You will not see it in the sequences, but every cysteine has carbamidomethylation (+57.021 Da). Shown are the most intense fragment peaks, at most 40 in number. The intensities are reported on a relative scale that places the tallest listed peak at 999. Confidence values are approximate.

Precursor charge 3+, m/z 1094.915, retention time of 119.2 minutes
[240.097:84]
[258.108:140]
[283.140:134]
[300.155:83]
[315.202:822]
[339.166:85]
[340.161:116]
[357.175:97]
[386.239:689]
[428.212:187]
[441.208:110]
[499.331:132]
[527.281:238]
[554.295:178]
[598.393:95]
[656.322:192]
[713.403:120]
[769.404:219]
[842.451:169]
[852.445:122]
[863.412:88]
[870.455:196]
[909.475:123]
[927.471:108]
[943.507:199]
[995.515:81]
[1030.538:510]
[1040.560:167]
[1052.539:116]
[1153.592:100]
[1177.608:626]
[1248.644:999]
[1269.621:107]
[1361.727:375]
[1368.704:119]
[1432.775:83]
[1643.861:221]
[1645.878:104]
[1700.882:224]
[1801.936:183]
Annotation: 240.097 internal EQ-H2O, 258.108 internal EQ, 283.140 internal PNA, 300.155 b3, 315.202 y3, 339.166 internal VEQ-H2O, 340.161 internal GPNA, 357.175 internal VEQ, 386.239 y4, 428.212 b4, 527.281 b5, 598.393 y6, 656.322 b6, 769.404 b7, 842.451 y8, 852.445 b8-H2O, 870.455 b8, 909.475 b9-H2O, 927.471 b9, 943.507 y9, 1030.538 y10, 1040.560 b10, 1177.608 y11, 1248.644 y12, 1269.621 b12, 1361.727 y13, 1368.704 b13, 1432.775 y14, 1643.861 y16, 1700.882 y17, 1801.936 y18
Sequence: AVEQVELTGLNDVLTGPNAIAFSTEDVIAPAK [0.90]
Chemical formula: C145H236N36O50
Calculated mass: 3281.7031 Da
Cleavages seen: 23 of 31
Protein match: Large ribosomal subunit protein uL10 (rplJ, A0ABM5M3K1)
Precursor neutral mass: 3281.723 Da

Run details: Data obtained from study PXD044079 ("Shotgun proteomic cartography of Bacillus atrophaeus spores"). organism=Bacillus atrophaeus ATCC 9372. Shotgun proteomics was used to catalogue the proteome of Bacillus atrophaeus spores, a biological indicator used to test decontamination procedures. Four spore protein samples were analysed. Recorded for this sample: strain: ATCC 9372; material: spores; extract: SDS-PAGE single band, trypsin digest. The protease here was trypsin. These spectra were measured on Q Exactive HF.